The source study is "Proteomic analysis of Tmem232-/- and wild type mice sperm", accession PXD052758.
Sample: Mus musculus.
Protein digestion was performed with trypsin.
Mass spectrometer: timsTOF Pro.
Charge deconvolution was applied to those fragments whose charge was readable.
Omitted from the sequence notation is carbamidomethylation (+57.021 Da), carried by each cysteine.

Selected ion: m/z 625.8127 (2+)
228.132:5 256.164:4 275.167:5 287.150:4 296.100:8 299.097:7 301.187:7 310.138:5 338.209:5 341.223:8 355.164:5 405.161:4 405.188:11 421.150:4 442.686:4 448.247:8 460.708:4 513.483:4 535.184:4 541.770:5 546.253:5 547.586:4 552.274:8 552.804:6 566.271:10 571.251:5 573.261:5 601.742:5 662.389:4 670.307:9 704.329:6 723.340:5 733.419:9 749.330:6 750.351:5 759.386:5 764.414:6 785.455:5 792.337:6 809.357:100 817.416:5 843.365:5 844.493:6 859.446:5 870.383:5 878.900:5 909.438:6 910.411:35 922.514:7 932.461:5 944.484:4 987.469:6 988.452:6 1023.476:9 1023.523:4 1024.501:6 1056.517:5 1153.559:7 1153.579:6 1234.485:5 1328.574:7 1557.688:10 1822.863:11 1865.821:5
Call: NLLTPCYNQK (confidence 99%)
Mods: only the fixed ones; Molecular formula: C54H87N15O17S; Monoisotopic mass: 1249.6125 Da; Precursor mass error: -1.3 ppm; Explained intensity: 38%; Cleavages seen: 5 of 9; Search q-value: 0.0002; Precursor neutral mass: 1249.611 Da; Stretches of unproven order: N1-L2, P5-C6, Y7-N8, Q9-K10
Peak assignments: b2 = 228.132 | y2 = 275.167 | b3 = 341.223 | y6^2+ = 405.188 | internal PCY = 421.150 | y4 = 552.274 | y6-NH3 = 792.337 | y6 = 809.357 | y7 = 910.411 | y8 = 1023.476